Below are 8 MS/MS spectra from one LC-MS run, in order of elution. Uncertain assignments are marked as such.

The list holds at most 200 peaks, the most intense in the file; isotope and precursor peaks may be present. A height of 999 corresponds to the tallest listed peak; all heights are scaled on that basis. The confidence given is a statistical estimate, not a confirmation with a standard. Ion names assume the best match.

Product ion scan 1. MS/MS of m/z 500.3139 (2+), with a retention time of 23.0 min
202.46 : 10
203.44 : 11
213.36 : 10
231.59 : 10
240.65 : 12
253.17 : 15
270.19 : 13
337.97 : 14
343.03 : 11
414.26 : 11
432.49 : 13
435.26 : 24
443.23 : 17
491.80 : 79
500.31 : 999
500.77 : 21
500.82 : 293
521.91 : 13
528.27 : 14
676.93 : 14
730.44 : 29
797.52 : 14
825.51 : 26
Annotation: none
Sequences that fit: no confident match
Neutral mass: 998.613 Da

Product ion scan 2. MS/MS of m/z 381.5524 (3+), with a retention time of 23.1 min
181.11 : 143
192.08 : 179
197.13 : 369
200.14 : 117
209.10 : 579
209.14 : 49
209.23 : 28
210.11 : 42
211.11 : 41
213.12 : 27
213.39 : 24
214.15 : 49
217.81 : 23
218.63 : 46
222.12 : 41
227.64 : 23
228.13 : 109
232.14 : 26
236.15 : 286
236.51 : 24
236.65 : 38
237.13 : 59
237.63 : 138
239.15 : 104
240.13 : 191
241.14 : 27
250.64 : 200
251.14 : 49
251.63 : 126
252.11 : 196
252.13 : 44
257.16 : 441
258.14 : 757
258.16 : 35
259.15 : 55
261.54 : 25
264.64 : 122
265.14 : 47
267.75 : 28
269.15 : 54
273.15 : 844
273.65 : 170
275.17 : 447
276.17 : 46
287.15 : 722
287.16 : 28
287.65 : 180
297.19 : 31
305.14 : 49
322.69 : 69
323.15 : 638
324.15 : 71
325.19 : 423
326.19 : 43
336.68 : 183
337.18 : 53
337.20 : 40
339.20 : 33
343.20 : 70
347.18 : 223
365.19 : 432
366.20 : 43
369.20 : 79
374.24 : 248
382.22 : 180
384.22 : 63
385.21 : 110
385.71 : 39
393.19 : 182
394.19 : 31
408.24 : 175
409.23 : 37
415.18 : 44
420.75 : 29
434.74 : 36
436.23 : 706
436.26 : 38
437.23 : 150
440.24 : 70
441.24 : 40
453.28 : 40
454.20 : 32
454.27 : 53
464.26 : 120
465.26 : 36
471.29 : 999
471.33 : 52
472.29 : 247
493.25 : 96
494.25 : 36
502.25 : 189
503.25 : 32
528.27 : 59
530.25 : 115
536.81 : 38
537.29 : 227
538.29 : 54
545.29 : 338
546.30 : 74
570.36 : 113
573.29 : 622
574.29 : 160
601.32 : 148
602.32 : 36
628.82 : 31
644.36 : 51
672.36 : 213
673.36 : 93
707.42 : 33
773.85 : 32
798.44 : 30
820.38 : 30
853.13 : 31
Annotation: none
Sequences that fit: unidentified
Neutral mass: 1141.635 Da

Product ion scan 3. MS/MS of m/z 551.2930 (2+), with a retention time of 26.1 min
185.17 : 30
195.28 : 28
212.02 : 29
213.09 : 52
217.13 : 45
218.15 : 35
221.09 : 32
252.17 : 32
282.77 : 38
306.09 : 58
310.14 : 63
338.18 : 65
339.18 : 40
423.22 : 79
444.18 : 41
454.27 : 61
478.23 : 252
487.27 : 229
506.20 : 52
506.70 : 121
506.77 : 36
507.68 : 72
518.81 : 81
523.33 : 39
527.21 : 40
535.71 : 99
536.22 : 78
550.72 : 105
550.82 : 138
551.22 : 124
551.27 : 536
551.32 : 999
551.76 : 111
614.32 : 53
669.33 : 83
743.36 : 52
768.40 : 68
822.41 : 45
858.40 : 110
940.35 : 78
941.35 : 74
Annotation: none
Sequences that fit: unknown
Neutral mass: 1100.571 Da

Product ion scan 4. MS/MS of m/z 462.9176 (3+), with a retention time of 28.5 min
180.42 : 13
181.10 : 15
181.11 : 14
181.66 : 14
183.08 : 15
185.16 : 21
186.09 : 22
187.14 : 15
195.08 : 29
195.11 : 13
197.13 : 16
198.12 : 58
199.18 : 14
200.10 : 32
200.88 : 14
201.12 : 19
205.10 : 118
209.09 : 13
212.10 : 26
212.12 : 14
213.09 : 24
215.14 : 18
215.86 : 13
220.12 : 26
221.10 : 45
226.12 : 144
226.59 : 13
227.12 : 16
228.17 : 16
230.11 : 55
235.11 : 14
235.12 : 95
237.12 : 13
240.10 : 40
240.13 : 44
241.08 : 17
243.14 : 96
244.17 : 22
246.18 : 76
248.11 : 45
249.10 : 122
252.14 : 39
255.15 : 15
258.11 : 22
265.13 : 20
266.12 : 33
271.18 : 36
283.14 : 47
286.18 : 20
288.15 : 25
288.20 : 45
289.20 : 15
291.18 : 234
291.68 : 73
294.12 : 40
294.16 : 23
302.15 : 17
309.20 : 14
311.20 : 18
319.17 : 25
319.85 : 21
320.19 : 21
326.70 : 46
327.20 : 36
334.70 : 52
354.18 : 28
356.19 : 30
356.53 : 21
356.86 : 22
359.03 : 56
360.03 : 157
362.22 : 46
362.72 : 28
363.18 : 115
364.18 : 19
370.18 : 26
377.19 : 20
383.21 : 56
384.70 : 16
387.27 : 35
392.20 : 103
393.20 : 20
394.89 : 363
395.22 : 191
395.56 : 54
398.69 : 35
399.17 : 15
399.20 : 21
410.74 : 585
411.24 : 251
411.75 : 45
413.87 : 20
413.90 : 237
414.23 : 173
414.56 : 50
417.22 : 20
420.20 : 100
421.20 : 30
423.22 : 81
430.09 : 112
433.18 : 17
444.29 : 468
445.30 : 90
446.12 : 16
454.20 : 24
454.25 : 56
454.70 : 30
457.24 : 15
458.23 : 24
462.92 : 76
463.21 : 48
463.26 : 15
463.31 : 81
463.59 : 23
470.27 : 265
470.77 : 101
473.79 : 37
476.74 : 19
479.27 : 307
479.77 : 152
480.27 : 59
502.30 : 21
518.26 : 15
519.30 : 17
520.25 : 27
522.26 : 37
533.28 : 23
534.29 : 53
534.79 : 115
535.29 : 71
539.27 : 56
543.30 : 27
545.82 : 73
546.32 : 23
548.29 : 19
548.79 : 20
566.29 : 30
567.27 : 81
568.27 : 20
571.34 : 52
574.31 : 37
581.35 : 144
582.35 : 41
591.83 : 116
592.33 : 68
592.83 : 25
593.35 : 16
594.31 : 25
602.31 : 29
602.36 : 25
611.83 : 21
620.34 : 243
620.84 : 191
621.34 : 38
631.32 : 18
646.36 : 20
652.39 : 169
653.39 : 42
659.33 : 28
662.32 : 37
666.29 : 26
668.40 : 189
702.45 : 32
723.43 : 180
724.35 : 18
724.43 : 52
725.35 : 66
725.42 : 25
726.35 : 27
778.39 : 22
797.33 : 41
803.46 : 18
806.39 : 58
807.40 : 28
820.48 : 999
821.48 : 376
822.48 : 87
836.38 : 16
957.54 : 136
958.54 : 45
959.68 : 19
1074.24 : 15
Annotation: none
Sequences that fit: none found
Neutral mass: 1385.731 Da

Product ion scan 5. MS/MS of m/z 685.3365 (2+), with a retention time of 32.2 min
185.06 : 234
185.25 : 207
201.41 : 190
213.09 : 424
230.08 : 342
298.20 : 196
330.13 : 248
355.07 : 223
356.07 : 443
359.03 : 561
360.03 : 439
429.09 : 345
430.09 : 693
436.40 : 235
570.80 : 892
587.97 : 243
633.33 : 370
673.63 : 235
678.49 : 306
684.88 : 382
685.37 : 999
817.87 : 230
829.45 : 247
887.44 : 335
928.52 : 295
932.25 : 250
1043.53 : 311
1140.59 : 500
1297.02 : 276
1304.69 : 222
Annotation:
- 230.08: b2
- 570.80: y9^2+
- 829.45: y6
- 928.52: y7
- 1043.53: y8
- 1140.59: y9
Sequences that fit:
1. DNPDVLDKYYK (prob. 80%)
Neutral mass: 1368.658 Da

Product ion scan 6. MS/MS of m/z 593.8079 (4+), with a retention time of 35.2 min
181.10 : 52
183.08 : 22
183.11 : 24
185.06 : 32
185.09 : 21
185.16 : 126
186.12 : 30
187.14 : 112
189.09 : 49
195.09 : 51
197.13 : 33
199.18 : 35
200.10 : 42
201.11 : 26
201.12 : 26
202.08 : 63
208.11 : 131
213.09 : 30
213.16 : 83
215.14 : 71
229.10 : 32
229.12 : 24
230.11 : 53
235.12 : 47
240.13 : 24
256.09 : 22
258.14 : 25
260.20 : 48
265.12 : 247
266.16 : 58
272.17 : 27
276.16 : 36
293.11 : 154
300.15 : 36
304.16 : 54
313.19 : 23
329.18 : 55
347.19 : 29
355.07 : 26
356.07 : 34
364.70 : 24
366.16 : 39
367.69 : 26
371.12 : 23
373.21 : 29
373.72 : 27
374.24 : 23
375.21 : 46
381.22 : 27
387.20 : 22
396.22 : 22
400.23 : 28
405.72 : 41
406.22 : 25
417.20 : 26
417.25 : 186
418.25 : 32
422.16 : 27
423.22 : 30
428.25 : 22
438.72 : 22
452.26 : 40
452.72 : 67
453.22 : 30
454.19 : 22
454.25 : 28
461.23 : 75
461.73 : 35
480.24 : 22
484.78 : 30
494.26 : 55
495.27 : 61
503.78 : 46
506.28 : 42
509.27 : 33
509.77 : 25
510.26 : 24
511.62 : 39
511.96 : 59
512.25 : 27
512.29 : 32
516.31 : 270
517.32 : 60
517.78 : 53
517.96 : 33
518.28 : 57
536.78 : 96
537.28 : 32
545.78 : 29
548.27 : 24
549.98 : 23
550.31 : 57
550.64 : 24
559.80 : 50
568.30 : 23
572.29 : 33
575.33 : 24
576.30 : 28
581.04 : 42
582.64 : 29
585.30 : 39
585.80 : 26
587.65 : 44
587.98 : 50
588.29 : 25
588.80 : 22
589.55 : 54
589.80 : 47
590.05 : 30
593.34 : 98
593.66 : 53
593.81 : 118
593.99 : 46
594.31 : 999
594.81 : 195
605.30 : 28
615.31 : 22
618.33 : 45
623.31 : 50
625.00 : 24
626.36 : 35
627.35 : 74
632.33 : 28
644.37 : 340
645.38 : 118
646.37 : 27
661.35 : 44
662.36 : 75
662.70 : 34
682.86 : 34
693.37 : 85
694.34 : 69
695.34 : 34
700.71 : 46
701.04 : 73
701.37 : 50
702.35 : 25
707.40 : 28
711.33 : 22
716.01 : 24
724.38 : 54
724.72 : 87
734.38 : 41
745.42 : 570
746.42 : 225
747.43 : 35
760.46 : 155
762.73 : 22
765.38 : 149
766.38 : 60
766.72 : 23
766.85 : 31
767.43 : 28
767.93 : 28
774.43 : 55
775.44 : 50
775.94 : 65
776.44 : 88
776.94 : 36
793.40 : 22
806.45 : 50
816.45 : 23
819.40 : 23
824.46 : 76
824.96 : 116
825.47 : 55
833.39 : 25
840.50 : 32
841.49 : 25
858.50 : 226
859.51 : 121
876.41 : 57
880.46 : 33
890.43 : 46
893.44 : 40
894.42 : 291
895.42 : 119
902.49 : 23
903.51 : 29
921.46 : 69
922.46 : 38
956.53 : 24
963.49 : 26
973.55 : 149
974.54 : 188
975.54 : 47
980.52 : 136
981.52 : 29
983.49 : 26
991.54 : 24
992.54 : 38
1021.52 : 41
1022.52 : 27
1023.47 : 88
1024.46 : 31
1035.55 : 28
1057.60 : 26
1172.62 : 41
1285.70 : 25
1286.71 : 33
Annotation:
- 185.06: b2-17
- 202.08: b2
- 256.09: b3-17
- 260.20: y2
- 371.12: b4-17
- 374.24: y3
- 589.55: precursor-17^4+
- 589.80: precursor-17^4+ isotope
- 590.05: precursor-17^4+ 2nd isotope
- 593.81: precursor^4+
- 618.33: y10^2+
- 662.36: y16^3+
- 662.70: y16^3+ isotope
- 682.86: y11^2+
- 700.71: y17^3+
- 701.04: y17^3+ isotope
- 701.37: y17^3+ 2nd isotope
- 724.38: y18^3+
- 724.72: y18^3+ isotope
- 765.38: y6
- 766.38: y6 isotope
- 876.41: y7-17
- 893.44: y7
- 1021.52: y8
- 1022.52: y8 isotope
Sequences that fit:
1. SNADLLKEHETLKQEFDNLK (prob. 85%)
Formula: C103H166N28O36; Bonds covered: 10 of 19; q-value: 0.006; Protein match: GRIP domain-containing protein (CTHT_0011310, G0S0U9); Neutral mass: 2371.202 Da
Further peaks fit a co-eluting peptide: VIAQLLQESGK (2+, m/z 593.35): b2 213.16, y5 548.27, y6 661.35, y7 774.43, y8 902.49

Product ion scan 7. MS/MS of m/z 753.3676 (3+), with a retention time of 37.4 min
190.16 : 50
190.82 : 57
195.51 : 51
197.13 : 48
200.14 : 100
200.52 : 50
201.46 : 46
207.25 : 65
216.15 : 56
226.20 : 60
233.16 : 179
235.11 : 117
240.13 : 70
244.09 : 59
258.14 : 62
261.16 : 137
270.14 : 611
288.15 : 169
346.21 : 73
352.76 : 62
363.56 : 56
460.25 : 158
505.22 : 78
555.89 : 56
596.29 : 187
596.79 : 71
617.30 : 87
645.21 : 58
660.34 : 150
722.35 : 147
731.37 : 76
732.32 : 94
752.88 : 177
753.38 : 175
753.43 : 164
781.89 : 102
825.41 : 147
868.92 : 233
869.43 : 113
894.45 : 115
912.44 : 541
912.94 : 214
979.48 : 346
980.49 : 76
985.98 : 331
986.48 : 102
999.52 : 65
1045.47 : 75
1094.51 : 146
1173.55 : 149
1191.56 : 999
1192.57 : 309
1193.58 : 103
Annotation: none
Sequences that fit: none found
Neutral mass: 2257.081 Da

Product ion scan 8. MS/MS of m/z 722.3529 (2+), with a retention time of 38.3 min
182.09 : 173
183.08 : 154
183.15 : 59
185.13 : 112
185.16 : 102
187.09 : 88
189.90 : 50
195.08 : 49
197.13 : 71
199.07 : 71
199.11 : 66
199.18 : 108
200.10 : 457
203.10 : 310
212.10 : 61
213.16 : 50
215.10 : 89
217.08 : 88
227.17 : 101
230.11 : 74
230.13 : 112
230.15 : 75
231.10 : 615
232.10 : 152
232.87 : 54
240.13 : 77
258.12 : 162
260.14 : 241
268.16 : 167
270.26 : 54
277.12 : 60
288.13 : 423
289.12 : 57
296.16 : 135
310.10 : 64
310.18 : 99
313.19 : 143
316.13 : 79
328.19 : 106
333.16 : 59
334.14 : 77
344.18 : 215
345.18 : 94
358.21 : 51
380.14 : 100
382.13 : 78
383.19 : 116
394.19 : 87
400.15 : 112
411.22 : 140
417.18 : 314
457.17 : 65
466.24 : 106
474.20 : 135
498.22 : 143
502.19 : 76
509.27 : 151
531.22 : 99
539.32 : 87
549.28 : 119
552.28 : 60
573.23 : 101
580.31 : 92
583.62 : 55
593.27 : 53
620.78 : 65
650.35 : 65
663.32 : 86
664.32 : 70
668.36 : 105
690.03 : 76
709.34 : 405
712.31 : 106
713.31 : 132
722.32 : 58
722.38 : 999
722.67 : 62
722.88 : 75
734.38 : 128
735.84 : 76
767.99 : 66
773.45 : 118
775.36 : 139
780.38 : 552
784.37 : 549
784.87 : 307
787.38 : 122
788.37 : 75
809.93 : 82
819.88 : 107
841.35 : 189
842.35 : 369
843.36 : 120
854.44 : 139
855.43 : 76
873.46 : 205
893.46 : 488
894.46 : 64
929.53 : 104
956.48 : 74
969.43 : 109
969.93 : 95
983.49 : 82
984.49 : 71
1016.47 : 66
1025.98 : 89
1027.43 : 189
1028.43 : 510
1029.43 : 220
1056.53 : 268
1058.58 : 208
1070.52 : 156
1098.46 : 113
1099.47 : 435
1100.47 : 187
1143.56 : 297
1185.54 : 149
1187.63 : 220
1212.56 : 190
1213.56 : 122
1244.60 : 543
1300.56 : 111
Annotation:
- 182.09: b2-18
- 183.08: b2-17
- 200.10: b2
- 466.24: y3
- 709.34: y5
- 775.36: b8-17
- 780.38: y6
- 893.46: y7
- 894.46: y7 isotope
- 1056.53: y8
- 1143.56: y9
- 1244.60: y10
Sequences that fit:
1. AQTSYLAGWYQR (prob. 95%)
Formula: C66H94N18O19; Bonds covered: 7 of 11; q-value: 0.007; Protein match: Mitochondrial exoribonuclease II-like protein (CTHT_0059740, G0SEU5); Neutral mass: 1442.691 Da
Further peaks fit a co-eluting peptide: TELAWEC[Carbamidomethyl]DYVR (2+, m/z 721.32): b2 231.10, b3 344.18, y4 552.28, y5 712.31, y6 841.35, y7 1027.43, y8 1098.46

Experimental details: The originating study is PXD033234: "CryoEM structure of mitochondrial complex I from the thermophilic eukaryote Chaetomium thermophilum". Sample: Thermochaetoides thermophila. Recorded for this sample: material: purified mitochondrial complex I. The proteins were cleaved with trypsin. Instrument and fragmentation method: Orbitrap Fusion Lumos, HCD.